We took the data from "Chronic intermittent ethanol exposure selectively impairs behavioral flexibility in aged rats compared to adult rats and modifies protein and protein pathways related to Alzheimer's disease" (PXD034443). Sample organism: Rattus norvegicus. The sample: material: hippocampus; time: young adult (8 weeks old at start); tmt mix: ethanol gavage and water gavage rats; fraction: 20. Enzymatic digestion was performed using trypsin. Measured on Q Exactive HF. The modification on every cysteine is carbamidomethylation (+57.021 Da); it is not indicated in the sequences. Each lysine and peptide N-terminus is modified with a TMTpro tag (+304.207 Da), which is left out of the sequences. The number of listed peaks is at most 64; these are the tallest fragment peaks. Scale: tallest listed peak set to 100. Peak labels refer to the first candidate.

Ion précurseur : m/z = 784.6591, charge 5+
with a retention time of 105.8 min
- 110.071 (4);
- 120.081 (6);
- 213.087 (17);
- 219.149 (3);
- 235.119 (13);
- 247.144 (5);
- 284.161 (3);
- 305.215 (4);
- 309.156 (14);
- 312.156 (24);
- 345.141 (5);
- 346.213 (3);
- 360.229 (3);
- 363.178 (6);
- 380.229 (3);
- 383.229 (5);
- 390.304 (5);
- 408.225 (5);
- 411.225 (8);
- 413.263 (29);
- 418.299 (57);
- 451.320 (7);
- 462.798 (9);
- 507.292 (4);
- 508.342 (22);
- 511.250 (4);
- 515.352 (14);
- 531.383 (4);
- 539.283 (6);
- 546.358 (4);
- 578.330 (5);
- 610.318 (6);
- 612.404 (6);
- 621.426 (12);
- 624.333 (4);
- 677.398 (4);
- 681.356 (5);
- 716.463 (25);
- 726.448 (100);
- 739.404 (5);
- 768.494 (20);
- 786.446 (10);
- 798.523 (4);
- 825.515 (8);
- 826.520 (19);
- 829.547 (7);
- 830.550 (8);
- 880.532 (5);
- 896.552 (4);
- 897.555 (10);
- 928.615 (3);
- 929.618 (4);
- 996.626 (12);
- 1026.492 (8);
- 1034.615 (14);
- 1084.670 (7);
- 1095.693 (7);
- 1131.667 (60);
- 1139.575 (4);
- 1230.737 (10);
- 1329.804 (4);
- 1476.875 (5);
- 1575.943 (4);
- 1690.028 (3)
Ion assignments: 451.320: y1 +K, 508.342: y2 +G, 621.426: y3 +I, 768.494: y4 +F, 896.552: y5 +Q, 418.299: b1 +L, 515.352: b2 +P, 612.404: b3 +P, 726.448: b4 +N, 825.515: b5 +V, 390.304: a1, 309.156: int(PPN), 312.156: int(VPD), 345.141: int(TGAD), 346.213: int(VFV), 360.229: int(LVF), 363.178: int(PHQ), 408.225: int(PPNV), 411.225: int(VPDV), 507.292: int(PPNVV), 539.283: int(PDVVQ), 578.330: int(PPNVVA), 610.318: int(PDVVQA), 110.071: Imm-H, 120.081: Imm-F, 305.215: whole tag
Sequence: LPPNVVAVPDVVQAATGADILVFVVPHQFIGK (high)
Calculated mass: 3918.2632 Da; Mass error: -1.0 ppm; Intensity explained: 51%; Protein: Glycerol-3-phosphate dehydrogenase [NAD(+)], cytoplasmic (Gpd1, O35077); Neutral mass: 3918.259 Da; Residues the ladder does not order: V6-H27